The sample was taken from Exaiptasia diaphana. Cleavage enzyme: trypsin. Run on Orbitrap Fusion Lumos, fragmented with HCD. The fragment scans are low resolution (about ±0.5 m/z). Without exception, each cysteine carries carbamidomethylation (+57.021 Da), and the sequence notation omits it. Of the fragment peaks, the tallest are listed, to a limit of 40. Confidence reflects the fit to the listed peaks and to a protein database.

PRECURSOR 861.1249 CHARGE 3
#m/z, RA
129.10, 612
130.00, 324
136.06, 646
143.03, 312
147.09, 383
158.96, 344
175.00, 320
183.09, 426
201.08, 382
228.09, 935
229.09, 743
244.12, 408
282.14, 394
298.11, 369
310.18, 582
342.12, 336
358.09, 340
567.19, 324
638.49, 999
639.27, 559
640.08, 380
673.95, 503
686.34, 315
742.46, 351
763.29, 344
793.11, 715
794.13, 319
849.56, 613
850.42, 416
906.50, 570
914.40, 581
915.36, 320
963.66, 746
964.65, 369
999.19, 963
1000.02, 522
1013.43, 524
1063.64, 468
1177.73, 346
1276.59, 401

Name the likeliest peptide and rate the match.
- INNNEADLITLDGGKVYIAGTVYK (99%)

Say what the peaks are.
ion	m/z
y1-H2O	129.10
imm. Y	136.06
y1	147.09
b2	228.09
y2	310.18
b3	342.12
y5	567.19
y6	638.49
y13 2+	686.34
y14 2+	742.46
y15 2+	793.11
y16 2+	849.56
y17 2+	906.50
y8	914.40
y8 isotope	915.36
y18 2+	963.66
y19 2+	999.19
y9	1013.43
y20 2+	1063.64
y22 2+	1177.73

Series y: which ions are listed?
y1, y2, y5, y6, y8, y9, y13, y14, y15, y16, y17, y18, y19, y20 and y22.

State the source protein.
Transferrin (TF, A0A0N7ANC5), residues 72 to 95.

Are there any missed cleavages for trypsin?
Missed after K15; count 1.